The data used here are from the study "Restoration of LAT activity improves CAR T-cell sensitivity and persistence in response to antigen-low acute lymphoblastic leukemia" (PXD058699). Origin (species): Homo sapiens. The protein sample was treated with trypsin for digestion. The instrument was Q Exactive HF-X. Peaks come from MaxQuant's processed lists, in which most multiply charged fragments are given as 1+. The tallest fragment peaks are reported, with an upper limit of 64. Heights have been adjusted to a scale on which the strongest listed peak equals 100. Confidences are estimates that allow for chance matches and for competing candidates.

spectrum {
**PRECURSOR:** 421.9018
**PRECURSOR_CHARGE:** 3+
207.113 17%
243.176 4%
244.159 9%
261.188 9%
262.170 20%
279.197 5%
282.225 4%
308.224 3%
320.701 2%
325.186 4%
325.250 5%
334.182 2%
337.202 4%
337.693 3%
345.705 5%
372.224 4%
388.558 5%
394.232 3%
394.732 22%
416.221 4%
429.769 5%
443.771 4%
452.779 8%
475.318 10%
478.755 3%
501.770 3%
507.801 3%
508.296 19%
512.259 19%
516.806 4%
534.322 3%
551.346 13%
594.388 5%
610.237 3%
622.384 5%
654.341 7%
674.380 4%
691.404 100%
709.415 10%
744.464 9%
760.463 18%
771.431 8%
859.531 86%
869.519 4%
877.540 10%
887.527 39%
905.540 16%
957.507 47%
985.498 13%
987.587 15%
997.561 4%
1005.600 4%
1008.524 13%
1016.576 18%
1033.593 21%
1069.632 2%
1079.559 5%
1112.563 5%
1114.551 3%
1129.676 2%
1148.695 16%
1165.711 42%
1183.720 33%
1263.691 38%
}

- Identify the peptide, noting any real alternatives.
  1. R[Label:13C(6)]R[Label:13C(6)]PEAS[Phospho]PVQK[Label:2H(4)], confident, 99%

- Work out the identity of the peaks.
  691.404 → b6-H3PO4
957.507 → a8
887.527 → b8-H3PO4
1263.691 → parent
394.732 → b7-H3PO4(2+)
262.170 → y2-NH3
508.296 → b9-H3PO4(2+)
551.346 → b4
985.498 → b8
475.318 → y4
261.188 → y2-H2O
325.250 → b2
279.197 → y2
594.388 → a5
622.384 → b5
325.186 → internal PVQ
308.224 → b2-NH3
534.322 → b4-NH3

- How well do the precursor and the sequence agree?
  The calculated m/z equals 421.9018; accordingly, the error equals -0.1 ppm.